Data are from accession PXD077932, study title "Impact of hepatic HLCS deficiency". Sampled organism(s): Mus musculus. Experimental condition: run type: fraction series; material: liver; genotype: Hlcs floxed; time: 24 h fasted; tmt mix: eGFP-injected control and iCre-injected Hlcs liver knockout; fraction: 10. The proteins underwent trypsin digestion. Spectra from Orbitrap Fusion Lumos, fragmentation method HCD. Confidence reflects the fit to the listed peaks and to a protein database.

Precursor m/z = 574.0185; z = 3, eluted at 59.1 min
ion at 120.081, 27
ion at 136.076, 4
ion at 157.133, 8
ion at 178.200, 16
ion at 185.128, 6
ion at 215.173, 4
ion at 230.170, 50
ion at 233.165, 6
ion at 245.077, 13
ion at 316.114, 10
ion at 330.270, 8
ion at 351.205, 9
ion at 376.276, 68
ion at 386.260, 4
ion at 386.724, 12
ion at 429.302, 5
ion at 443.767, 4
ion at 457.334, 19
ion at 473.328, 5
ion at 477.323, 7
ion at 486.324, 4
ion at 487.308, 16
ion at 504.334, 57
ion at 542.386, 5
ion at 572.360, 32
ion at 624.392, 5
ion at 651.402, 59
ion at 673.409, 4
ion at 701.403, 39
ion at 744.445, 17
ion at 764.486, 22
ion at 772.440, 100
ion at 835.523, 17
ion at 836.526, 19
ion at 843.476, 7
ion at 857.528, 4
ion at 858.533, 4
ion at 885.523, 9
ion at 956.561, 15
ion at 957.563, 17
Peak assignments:
- imm F, 120.081
- AI-CO internal, 157.133
- AI internal, 185.128
- cleaved tag, 230.170
- DE internal, 245.077
- DEA internal, 316.114
- a1, 330.270
- b4^2, 351.205
- y1, 376.276
- b5^2, 386.724
- b2, 457.334
- y2-H2O, 486.324
- y2-NH3, 487.308
- y2, 504.334
- b3, 572.360
- y3, 651.402
- a4, 673.409
- b4, 701.403
- a5, 744.445
- y4, 764.486
- b5, 772.440
- y5, 835.523
- a6, 857.528
- a6+i, 858.533
- b6, 885.523
- b7, 956.561
- b7+i, 957.563
What it could be:
#1 K[TMT6plex]VDEAIALFQK[TMT6plex], probability 95%
Modified residues: a TMT 6/10/11-plex tag on K1 and a TMT 6/10/11-plex tag on K11 | Molecular formula: C74[13C]8H136N16[15N]2O21 | Theoretical neutral mass: 1719.0337 Da | Mass error: +0.0 ppm | Explained intensity: 88% | Source protein: Valine--tRNA ligase (Vars1, Q9Z1Q9) | Observed mass: 1719.034 Da | Stretches of unproven order: K1-V2